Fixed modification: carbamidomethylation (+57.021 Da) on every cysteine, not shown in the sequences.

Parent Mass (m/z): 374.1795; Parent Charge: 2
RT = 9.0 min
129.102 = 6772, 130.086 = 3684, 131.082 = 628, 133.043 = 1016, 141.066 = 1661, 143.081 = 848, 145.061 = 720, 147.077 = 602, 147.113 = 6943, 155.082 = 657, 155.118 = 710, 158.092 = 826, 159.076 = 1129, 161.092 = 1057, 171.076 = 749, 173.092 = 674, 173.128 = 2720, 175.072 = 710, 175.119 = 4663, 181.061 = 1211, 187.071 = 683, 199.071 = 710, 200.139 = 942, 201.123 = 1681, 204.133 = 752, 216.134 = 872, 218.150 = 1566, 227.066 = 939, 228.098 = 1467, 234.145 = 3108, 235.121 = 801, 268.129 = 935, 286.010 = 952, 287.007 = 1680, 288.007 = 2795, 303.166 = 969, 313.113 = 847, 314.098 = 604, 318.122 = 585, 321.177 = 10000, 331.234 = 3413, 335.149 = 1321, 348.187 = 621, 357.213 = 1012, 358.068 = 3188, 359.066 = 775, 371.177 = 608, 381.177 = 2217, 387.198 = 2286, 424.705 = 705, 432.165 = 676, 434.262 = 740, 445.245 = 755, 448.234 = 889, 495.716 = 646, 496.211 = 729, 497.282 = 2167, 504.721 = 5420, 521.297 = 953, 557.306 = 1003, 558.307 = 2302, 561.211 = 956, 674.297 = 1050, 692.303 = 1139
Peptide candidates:
- (pyro)-QDSISSK	98%
Modifications: cyclisation to pyroglutamate on the N-terminus | Theoretical neutral mass: 746.3446 Da | Matched intensity: 34% | Backbone bonds with an ion: 5 of 6 | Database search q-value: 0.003 | Order not fixed by the main ion series: Q1-D2
Fragment assignments: 321.177 -> y3 | 147.113 -> y1 | 129.102 -> y1-H2O | 130.086 -> y1-NH3 | 234.145 -> y2 | 303.166 -> y3-H2O | 521.297 -> y5 | 227.066 -> b2 | 216.134 -> y2-H2O | 434.262 -> y4 | 199.071 -> a2 | 314.098 -> b3

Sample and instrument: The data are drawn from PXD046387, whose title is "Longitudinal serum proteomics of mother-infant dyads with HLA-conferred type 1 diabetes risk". Sample origin: Homo sapiens. Sample details: material: cord blood serum; clinical group: HLA-conferred type 1 diabetes risk; time: birth. The protease used was trypsin. Fragmentation was carried out by HCD, with Q Exactive HF as the instrument.